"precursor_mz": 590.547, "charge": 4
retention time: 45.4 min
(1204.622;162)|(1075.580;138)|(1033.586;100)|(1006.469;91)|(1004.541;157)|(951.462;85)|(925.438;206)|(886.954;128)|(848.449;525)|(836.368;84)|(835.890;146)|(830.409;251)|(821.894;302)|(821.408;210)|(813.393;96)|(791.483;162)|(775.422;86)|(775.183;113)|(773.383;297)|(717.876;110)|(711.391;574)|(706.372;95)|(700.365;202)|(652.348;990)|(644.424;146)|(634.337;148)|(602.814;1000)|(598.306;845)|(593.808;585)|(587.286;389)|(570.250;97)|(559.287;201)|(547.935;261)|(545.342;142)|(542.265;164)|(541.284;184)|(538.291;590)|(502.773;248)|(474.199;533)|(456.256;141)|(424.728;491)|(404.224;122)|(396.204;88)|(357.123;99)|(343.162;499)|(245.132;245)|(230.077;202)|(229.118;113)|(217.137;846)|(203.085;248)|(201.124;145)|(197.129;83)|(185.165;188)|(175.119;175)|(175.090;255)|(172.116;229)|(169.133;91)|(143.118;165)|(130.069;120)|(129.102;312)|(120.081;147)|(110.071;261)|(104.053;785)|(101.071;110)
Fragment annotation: y11++ (602.814), y12++ (652.348), a2 (217.137), y5 (598.306), immonium M (104.053), y10++ (538.291), y11-H2O++ (593.808), y6 (711.391), b4 (474.199), y7 (848.449), internal IND (343.162), y7++ (424.728), b5 (587.286), y15-NH3++ (821.894), y14++ (773.383), immonium H (110.071), y15++ (830.409), y9++ (502.773), b2 (245.132), y15-H2O++ (821.408), b8 (925.438), internal ND (230.077), b6 (700.365), a5 (559.287), y4 (541.284), y1 (175.119), y11 (1204.622), y9 (1004.541), internal DL-CO (201.124), y10 (1075.580), y16++ (886.954), y3 (404.224), internal DL (229.118), immonium Q (101.071), internal NQ[Ammonia-loss]M (357.123)
Assignment: MINDLINQ[Ammonia-loss]MVEAGVHLGHQTR
Reliability: low
Alternatives: MINDLIN[Ammonia-loss]QMVEAGVHLGHQTR (very low)

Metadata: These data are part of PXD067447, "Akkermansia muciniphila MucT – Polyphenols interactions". In terms of species, the sample is from Akkermansia muciniphila ATCC BAA-835. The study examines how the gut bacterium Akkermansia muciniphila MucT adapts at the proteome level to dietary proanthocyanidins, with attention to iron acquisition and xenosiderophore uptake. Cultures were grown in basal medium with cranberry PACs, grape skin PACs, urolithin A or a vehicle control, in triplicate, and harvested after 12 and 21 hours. Experimental condition: strain: MucT (ATCC BAA-835); material: cells; medium: basal medium; treatment: vehicle control; time: 12 h. The protease here was trypsin. Spectra were acquired by HCD fragmentation; the instrument was Orbitrap Exploris 480.